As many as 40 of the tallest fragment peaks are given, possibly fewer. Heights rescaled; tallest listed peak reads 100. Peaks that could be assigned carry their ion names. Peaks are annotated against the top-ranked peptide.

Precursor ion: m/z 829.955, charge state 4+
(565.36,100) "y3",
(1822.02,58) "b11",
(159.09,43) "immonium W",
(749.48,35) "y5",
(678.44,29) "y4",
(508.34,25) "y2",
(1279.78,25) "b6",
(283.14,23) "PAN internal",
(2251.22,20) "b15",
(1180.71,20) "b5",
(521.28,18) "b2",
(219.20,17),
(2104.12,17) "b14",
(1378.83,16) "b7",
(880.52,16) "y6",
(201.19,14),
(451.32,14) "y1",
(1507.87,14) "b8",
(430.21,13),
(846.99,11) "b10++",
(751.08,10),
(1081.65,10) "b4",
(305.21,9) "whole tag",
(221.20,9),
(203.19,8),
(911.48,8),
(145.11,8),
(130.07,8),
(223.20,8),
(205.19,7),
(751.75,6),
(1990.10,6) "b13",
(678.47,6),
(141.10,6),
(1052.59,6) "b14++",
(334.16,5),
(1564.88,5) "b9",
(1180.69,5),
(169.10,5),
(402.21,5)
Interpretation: [iTRAQ8plex]-TDK[iTRAQ8plex]QVVVEGQEPANFWMALGGK[iTRAQ8plex]
Confidence: 99%
Alternatives: nothing close
Modifications: an iTRAQ 8-plex tag on the N-terminus, an iTRAQ 8-plex tag on K3 and an iTRAQ 8-plex tag on K22
Molecular formula: C128[13C]21H238N37[15N]3O42S
Theoretical neutral mass: 3315.8054 Da
Intensity explained: 78%
Backbone bonds with an ion: 18 of 21
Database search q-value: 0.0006
Protein match: Villin-1 (VIL1, A0ABI7YPH3)
Protein positions: 580-601
Organism: Felis catus
Order not shown by the fragments: T1-D2, K3-Q4, P12-A13

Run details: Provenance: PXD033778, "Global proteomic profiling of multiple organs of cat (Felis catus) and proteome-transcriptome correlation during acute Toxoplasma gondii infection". The sample material stems from Felis catus. Sample conditions: time: 7 days post-infection. Proteolytic enzyme: trypsin. Instrument | TripleTOF 5600.